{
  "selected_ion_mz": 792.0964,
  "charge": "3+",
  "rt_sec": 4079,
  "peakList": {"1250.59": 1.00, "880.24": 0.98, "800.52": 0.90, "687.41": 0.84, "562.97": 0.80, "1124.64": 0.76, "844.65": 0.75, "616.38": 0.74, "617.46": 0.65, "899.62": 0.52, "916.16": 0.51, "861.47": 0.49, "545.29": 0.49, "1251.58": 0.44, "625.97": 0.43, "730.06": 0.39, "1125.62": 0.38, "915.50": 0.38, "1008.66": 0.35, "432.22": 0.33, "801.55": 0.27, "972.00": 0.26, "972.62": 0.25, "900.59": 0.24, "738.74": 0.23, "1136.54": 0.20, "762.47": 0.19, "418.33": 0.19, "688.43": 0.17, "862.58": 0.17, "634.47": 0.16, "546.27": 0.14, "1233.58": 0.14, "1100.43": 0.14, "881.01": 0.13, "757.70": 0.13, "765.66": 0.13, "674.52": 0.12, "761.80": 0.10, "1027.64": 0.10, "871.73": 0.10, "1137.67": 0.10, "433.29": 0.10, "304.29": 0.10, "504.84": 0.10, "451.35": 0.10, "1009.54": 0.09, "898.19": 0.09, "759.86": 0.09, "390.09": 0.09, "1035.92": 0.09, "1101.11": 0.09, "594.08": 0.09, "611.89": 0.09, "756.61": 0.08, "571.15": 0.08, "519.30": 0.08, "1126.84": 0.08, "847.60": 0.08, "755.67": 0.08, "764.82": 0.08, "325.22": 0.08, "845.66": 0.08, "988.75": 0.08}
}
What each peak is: {"304.29": "y_2", "432.22": "y_3", "545.29": "y_4", "616.38": "y_5", "687.41": "y_6", "800.52": "y_7", "899.62": "y_8", "1027.64": "y_9", "1124.64": "y_10", "562.97": "y_10++", "757.70": "y_13++", "418.33": "b_1", "519.30": "b_2", "634.47": "b_3", "762.47": "b_4", "861.47": "b_5", "1008.66": "b_6", "1136.54": "b_7", "1250.59": "b_8", "674.52": "b_9++", "844.65": "b_12++", "880.24": "b_13++", "915.50": "b_14++", "972.00": "b_15++", "1233.58": "b_8-NH3", "433.29": "y_3 isotope", "546.27": "y_4 isotope", "688.43": "y_6 isotope", "801.55": "y_7 isotope", "862.58": "b_5 isotope", "900.59": "y_8 isotope", "1009.54": "b_6 isotope", "1125.62": "y_10 isotope", "1137.67": "b_7 isotope", "1251.58": "b_8 isotope"}
Interpretation: (itraq8)-LTDQVM(ox)QNPQVLAALQER
Match confidence: 99%
Other contenders: none in contention
Mods: an iTRAQ 8-plex tag on the N-terminus and oxidation on M6
Elemental formula: C94[13C]7H172N29[15N]O33S
Mass error: +1.9 ppm
Bond coverage: 16 of 17
Neutral mass: 2373.267 Da
Residues the ladder does not order: E17-R18

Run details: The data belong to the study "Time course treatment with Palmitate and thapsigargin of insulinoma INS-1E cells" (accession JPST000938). Species of origin: Rattus rattus. Experimental condition: material: INS-1E insulinoma cells; strain: INS-1E. Digestion protease: trypsin. Which instrument and fragmentation? LTQ Orbitrap Velos and CID. Low-resolution MS/MS; allow 0.5 m/z on fragment masses.